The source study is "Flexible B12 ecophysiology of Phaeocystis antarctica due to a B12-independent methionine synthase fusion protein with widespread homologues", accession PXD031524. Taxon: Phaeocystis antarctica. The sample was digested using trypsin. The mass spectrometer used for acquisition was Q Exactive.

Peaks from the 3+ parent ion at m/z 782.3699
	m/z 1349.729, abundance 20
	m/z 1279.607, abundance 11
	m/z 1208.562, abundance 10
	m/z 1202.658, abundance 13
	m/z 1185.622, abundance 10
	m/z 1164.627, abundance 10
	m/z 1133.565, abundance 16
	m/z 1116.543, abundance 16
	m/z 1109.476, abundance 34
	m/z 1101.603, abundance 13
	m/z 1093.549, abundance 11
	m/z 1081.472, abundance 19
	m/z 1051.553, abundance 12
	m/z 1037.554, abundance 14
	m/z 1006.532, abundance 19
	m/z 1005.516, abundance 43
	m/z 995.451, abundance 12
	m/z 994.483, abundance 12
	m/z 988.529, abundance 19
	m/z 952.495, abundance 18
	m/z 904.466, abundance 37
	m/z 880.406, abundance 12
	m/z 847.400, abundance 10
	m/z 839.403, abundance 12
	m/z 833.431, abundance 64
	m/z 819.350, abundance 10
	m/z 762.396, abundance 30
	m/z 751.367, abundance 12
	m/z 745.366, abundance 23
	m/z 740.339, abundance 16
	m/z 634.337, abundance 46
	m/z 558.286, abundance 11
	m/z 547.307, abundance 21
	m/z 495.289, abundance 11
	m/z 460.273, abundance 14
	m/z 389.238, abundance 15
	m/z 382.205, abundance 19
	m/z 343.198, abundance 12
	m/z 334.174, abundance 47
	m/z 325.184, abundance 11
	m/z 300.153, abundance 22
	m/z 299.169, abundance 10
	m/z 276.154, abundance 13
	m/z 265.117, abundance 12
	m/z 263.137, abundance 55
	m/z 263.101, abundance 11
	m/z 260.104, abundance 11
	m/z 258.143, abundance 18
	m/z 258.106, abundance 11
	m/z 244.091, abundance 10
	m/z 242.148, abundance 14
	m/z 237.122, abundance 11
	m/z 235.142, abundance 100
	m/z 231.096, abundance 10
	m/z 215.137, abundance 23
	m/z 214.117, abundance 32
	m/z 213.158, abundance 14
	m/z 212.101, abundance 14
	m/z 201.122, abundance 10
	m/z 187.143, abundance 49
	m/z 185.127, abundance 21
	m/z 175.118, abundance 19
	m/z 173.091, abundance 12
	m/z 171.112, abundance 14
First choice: YVALDFDQEMQTAAQSSALEK
Est. probability: 0.99
Modifications: none
Chemical formula: C101H157N25O37S
Theoretical neutral mass: 2344.0893 Da
Mass error: -0.6 ppm
Intensity explained: 54%
Backbone bonds with an ion: 13 of 20
Protein match: Actin (PANT1444_LOCUS18605, A0A6T7U5C1)
Observed mass: 2344.088 Da
Specificity: one end was not made by the enzyme
Order taken from the database: Y1-V2, L4-E9, E20-K21
Interpreted peaks: 171.11 = int. VA, 173.09 = int. TA, 185.13 = int. AL, 235.14 = a(2)+, 244.09 = int. DQ, 258.11 = int. QE, 258.14 = y(2)-H2O+, 260.10 = int. MQ, 263.10 = int. DF, 263.14 = b(2)+, 276.15 = y(2)+, 300.15 = int. ALD, 334.17 = b(3)+, 389.24 = y(3)+, 460.27 = y(4)+, 547.31 = y(5)+, 558.29 = y(11)-H2O++, 634.34 = y(6)+, 745.37 = y(7)-NH3+, 762.40 = y(7)+, 833.43 = y(8)+, 904.47 = y(9)+, 1005.52 = y(10)+, 1081.47 = b(9)+, 1116.54 = y(11)-NH3+, 1133.57 = y(11)+